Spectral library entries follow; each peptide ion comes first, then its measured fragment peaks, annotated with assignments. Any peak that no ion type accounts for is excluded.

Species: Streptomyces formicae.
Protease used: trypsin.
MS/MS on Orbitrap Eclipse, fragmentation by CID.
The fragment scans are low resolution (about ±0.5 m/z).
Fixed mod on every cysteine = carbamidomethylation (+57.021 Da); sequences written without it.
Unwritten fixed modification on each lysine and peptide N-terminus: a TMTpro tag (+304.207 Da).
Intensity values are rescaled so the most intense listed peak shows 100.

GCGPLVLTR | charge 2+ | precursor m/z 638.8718
259.09 <5> = y2-NH3
362.21 <6> = b1
372.21 <11> = y3-NH3
389.21 <7> = y3
522.31 <12> = b2
579.29 <13> = b3
630.00 <100> = parent-H2O^2
698.50 <7> = y6
755.59 <14> = y7
789.44 <26> = b5
888.50 <46> = b6
915.49 <14> = y8
1001.58 <20> = b7
1102.60 <28> = b8
1103.54 <5> = b8 13C
Match probability: 0.99

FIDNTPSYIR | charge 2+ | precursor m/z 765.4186
424.32 <7> = a1
451.23 <5> = y3
452.26 <29> = b1
521.26 <62> = y4-NH3
522.22 <4> = y4-NH3 13C
547.34 <24> = b2-H2O
565.34 <15> = b2
618.33 <11> = y5-NH3
635.34 <16> = y5
652.32 <8> = a3
680.41 <84> = b3
736.34 <6> = y6
756.41 <19> = parent-H2O^2
833.49 <4> = y7-NH3
850.41 <100> = y7
895.45 <26> = b5
965.48 <22> = y8
1078.52 <26> = y9
1225.64 <6> = b8-NH3
1226.52 <4> = b8-NH3 13C
1242.62 <6> = b8
1355.68 <10> = b9
Match probability: 0.99